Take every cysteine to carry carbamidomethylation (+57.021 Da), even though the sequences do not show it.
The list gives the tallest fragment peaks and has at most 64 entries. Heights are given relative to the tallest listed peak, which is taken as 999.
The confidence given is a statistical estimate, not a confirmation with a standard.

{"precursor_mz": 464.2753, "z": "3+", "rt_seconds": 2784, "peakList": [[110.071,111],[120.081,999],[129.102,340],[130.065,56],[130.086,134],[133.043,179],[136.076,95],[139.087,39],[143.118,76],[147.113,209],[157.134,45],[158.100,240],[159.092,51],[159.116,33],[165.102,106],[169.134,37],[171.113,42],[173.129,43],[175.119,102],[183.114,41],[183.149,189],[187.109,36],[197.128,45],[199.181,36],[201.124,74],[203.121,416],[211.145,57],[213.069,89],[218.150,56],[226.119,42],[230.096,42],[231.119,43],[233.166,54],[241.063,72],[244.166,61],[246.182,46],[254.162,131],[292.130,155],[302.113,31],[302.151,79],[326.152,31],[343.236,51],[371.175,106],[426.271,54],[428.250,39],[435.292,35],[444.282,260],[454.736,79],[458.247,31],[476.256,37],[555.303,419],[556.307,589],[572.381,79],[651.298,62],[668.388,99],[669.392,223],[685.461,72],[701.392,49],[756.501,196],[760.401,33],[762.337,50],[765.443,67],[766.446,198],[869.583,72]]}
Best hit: MVSGFIALKPTVK
Conf.: high, 99%
Mods: none
Chemical formula: C65H111N15O16S
Calculated monoisotopic mass: 1389.8054 Da
Error: -0.9 ppm
Explained intensity: 41%
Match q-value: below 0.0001
Protein match: Alpha-2-macroglobulin (A2M, G1SQ70)
Position in protein: 1378-1390
Protein's organism: Oryctolagus cuniculus
Measured neutral mass: 1389.804 Da
What each peak is: 120.081 Imm-F; 129.102 y1-H2O; 130.086 y1-NH3; 147.113 y1; 203.121 a2; 231.119 b2; 246.182 y2; 292.130 internal SGF; 343.236 y6 2+; 426.271 y4-H2O; 435.292 y8 2+; 444.282 y4; 572.381 y5; 685.461 y6; 756.501 y7; 869.583 y8

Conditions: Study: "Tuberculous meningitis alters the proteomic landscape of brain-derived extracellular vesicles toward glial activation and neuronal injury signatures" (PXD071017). organism=Oryctolagus cuniculus. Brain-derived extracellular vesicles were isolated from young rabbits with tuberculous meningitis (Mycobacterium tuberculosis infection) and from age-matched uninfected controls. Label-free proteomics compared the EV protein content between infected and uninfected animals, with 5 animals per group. Digested with trypsin. The peptides were measured on Orbitrap Exploris 240.